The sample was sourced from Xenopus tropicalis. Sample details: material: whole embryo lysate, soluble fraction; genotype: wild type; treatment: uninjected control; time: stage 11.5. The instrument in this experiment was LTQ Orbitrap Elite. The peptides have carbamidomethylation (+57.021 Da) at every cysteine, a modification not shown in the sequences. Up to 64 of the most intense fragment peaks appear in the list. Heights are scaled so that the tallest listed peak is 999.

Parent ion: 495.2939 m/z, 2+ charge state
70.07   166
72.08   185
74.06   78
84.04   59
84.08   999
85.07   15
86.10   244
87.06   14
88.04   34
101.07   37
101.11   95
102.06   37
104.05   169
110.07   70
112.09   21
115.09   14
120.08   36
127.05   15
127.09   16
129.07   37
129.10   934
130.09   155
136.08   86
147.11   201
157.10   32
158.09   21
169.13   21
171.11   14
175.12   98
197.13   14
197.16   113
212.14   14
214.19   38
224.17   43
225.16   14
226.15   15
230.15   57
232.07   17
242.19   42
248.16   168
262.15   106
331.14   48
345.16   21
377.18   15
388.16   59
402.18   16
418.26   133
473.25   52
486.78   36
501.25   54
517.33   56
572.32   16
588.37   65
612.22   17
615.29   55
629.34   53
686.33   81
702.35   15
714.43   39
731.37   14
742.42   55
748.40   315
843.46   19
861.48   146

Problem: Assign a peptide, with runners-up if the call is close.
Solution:
1. KICAVGLTK: 0.99

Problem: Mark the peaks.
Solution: 84.08 (imm. K-NH3), 129.10 (y1-H2O), 748.40 (y7), 86.10 (imm. L/I), 147.11 (y1), 72.08 (imm. V), 248.16 (y2), 130.09 (y1-NH3), 861.48 (y8), 418.26 (y4), 101.11 (a1), 74.06 (imm. T), 588.37 (y6), 388.16 (internal-CAVG), 230.15 (y2-H2O), 517.33 (y5), 742.42 (b7), 629.34 (b6), 473.25 (b4), 331.14 (internal-CAV), 224.17 (b2-H2O), 242.19 (b2), 714.43 (a7), 214.19 (a2), 486.78 (precursor-NH3 2+), 345.16 (internal-ICA), 843.46 (b8), 572.32 (b5), 731.37 (y7-NH3), 225.16 (b2-NH3)

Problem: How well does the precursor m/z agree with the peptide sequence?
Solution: Since the calculated m/z is 495.2942, the error works out to -0.7 ppm.